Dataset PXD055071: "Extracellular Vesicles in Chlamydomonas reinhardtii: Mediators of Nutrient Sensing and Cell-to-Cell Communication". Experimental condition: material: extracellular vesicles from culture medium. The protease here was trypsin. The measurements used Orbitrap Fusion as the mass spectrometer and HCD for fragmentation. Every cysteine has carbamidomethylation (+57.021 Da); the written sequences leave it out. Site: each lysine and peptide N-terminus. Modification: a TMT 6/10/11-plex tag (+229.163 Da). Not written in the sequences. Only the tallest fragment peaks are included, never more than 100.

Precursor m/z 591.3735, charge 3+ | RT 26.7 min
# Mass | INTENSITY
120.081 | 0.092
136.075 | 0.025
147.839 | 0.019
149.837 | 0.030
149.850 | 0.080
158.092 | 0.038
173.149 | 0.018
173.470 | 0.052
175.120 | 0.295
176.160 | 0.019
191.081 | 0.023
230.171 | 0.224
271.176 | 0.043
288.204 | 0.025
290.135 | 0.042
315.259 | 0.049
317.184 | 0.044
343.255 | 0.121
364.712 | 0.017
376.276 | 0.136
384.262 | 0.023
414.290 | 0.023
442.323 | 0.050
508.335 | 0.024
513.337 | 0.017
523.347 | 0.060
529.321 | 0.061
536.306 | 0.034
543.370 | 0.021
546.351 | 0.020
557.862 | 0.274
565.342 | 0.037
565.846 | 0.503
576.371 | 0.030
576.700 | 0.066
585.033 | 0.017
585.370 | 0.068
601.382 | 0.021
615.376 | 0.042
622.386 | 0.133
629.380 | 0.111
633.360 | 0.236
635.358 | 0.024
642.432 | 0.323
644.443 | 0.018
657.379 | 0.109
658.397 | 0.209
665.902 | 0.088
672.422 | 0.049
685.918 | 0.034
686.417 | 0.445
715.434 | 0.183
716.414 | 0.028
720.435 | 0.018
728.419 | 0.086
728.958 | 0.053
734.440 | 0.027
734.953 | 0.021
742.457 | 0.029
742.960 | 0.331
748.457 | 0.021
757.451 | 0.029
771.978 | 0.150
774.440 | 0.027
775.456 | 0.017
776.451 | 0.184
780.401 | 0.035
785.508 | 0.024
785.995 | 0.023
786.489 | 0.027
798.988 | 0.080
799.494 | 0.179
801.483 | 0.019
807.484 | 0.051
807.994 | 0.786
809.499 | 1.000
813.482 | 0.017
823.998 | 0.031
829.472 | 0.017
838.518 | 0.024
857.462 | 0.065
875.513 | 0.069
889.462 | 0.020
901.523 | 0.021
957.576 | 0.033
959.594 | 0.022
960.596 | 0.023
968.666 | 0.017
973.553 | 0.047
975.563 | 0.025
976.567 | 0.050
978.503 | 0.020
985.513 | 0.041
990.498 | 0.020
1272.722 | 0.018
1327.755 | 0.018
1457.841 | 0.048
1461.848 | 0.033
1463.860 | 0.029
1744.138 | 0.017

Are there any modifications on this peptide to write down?
No, none.

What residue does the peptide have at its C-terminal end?
Arginine (R)

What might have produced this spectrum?
LVTDKDLQLIR - 0.99

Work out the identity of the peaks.
y1 175.12 | y2 288.20 | y5 642.43 | y6 757.45 | y7++ 557.86 | y8++ 615.38 | y9++ 665.90 | y10++ 715.43 | b1 343.26 | b2 442.32 | b3 543.37 | b4 658.40 | b5++ 508.34 | b6++ 565.85 | b7++ 622.39 | b8++ 686.42 | b9++ 742.96 | b10++ 799.49 | y1-NH3 158.09 | y2-NH3 271.18 | y3-NH3 384.26 | b9-NH3++ 734.44 | a1 315.26 | precursor-H2O+++ 585.37 | whole tag 230.17

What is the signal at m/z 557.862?
m/z 557.862 corresponds to y7++, i.e. the last 7 residues (KDLQLIR), charge 2+.